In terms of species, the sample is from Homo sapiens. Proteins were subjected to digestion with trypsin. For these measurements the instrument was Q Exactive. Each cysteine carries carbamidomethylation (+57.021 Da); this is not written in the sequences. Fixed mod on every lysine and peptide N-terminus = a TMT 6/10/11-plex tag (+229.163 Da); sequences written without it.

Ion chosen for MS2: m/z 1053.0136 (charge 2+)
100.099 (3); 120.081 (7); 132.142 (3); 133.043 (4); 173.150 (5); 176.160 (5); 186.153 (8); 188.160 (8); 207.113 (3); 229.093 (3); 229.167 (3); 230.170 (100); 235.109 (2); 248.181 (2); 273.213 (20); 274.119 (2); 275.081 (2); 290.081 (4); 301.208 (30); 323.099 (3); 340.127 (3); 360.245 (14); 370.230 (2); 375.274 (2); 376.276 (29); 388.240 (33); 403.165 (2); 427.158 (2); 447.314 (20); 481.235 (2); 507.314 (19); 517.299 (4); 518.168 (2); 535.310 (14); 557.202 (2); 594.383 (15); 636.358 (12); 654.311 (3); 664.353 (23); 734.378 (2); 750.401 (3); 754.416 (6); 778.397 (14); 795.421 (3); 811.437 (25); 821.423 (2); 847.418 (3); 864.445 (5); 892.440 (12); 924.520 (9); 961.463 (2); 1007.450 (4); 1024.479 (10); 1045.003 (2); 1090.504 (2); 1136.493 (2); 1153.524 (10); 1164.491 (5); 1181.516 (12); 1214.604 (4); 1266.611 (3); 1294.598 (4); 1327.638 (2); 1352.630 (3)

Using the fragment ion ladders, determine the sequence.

The precursor m/z of 1053.0136 at charge 2+ translates to a neutral mass of 2104.013 Da.

Start at 19.018 (water plus a proton) and follow the y series from the C-terminus:
y1 376.276: +357.258 = K(+229.16)
y2 447.314: +71.038 = A
y3 594.383: +147.069 = F
y4 754.416: +160.033 = C(+57.02)
y5 811.437: +57.021 = G
y6 924.520: +113.083 = L/I
y ion 1327.638: +403.118 = residues not identified by this step
Subtracting the last y ion from MH+: 777.38 = residues not identified by this step

b ions in order from the N-terminus, measured from a proton (1.007):
b1 301.208: +300.201 = A with the terminal +229.16
b2 388.240: +87.032 = S
b3 535.310: +147.070 = F
b4 664.353: +129.043 = E
b5 778.397: +114.044 = N
b6 892.440: +114.043 = N
b8 1181.516: +289.076 = a gap that may be C(+57.02) + E (this step gives no order)
b9 1294.598: +113.082 = L/I

Partial sequence: ASFENN[gap 289.076]LGCFAK. Leu and Ile weigh the same, so both are written L.

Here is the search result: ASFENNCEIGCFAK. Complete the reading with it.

- C[Carbamidomethyl]E: calculated 289.073, observed 289.076
Total: 2104.012 Da calculated, 2104.013 Da from the precursor.

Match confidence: very strong, 99%
Fragment matches: 376.28 y1+, 447.31 y2+, 594.38 y3+, 754.42 y4+, 811.44 y5+, 924.52 y6+, 1327.64 y9+, 301.21 b1+, 388.24 b2+, 535.31 b3+, 664.35 b4+, 778.40 b5+, 892.44 b6+, 1181.52 b8+, 1294.60 b9+, 370.23 b2-H2O+, 517.30 b3-H2O+, 1164.49 b8-NH3+, 273.21 a1+, 360.25 a2+, 507.31 a3+, 636.36 a4+, 750.40 a5+, 864.45 a6+, 1153.52 a8+, 1266.61 a9+, 207.11 internal SF-CO, 229.09 internal NN, 235.11 internal SF, 275.08 internal NC, 290.08 internal CE, 403.17 internal CEI, 518.17 internal ENNC, 120.08 imm. F, 133.04 imm. C(cam), 230.17 cleaved tag